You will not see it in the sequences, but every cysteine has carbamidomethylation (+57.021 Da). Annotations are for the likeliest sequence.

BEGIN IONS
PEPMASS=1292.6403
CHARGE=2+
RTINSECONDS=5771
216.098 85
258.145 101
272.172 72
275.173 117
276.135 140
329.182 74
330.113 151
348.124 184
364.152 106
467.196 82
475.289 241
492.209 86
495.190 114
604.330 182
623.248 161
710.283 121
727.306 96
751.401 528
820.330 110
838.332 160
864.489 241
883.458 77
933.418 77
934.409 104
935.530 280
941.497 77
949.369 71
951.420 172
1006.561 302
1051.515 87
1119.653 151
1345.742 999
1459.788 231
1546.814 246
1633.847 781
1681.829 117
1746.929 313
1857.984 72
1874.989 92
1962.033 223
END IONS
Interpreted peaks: 216.098: int(QS) | 258.145: y2-NH3 | 275.173: y2 | 276.135: int(FQ) | 329.182: int(SQI) | 330.113: b3-H2O | 348.124: b3 | 364.152: int(SEF) | 467.196: a4 | 475.289: y4 | 492.209: int(SEFQ) | 495.190: b4 | 604.330: y5 | 623.248: b5 | 710.283: b6 | 751.401: y6 | 820.330: b7-H2O | 838.332: b7 | 864.489: y7 | 933.418: b8-H2O | 934.409: b8-NH3 | 935.530: y8 | 951.420: b8 | 1006.561: y9 | 1119.653: y10 | 1345.742: y12 | 1459.788: y13 | 1546.814: y14 | 1633.847: y15 | 1746.929: y16 | 1857.984: y17-NH3 | 1874.989: y17 | 1962.033: y18
Possible peptides:
  MSEFQSQISSNPELAAIFESIQK: secure, 99%
Modifications: none
Elemental formula: C113H178N28O39S
Precursor mass error: +5.2 ppm
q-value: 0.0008
Specificity: one end was not made by the enzyme

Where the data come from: The sample was prepared from Homo sapiens. Sample conditions: material: cells; extract: anti-Flag immunoprecipitation. Proteins were digested with trypsin. Acquisition: HCD on Q Exactive HF.